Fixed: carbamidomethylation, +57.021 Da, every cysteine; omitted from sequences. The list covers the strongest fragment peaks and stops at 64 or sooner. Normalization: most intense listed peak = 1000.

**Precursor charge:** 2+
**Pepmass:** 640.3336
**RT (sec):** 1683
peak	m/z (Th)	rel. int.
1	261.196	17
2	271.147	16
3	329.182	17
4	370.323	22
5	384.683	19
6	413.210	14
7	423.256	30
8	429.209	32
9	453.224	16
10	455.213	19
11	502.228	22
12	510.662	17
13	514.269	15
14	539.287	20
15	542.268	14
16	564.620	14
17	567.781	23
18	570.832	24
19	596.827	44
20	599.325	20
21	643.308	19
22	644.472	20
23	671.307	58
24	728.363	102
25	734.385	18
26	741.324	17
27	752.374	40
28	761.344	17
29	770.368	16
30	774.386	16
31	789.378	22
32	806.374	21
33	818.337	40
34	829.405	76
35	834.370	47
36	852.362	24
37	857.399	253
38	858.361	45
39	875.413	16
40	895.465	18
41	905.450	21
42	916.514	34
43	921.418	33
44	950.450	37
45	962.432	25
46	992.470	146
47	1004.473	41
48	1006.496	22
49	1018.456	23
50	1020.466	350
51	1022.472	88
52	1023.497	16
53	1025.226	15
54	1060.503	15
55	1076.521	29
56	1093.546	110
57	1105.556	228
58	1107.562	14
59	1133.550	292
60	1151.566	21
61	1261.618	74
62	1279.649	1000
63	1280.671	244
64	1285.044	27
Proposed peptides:
* SVANRAEEYLK: firm, 99%
Modified residues: none
Formula: C55H90N16O19
Explained intensity: 66%
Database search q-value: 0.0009
Order not fixed by the main ion series: A3-R5
Matched peaks: 423.256 y3, 429.209 b8 2+, 502.228 b9-NH3 2+, 596.827 y10 2+, 599.325 b6, 728.363 b7, 734.385 y6-H2O, 752.374 y6, 829.405 a8, 857.399 b8, 992.470 a9, 1020.466 b9, 1076.521 y9-NH3, 1093.546 y9, 1105.556 a10, 1133.550 b10, 1279.649 prec

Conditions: Protease for the digest: trypsin. The instrument in this experiment was timsTOF Pro.